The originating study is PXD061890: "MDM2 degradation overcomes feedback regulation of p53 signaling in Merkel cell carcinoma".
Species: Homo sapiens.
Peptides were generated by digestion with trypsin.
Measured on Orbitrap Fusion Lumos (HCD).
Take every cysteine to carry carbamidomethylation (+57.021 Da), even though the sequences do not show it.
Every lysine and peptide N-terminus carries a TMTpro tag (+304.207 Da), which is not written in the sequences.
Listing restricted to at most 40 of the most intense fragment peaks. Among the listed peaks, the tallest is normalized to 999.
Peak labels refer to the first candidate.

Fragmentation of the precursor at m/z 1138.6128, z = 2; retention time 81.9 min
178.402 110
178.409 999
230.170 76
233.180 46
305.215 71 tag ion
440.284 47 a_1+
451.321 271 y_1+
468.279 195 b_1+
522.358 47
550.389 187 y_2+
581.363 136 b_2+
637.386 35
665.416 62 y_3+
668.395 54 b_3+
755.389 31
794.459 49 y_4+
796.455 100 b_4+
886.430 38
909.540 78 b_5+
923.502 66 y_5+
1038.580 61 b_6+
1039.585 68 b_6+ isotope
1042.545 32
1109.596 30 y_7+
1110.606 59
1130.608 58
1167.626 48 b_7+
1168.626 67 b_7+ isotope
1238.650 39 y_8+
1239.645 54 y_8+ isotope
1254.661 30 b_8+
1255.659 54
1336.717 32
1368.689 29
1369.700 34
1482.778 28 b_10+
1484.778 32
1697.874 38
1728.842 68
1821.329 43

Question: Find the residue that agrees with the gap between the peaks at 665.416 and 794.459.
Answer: The two peaks differ by 129.043; this matches glutamate (E), residue mass 129.043.

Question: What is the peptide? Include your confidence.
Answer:
* YLSQLEESVEEDVK [99%]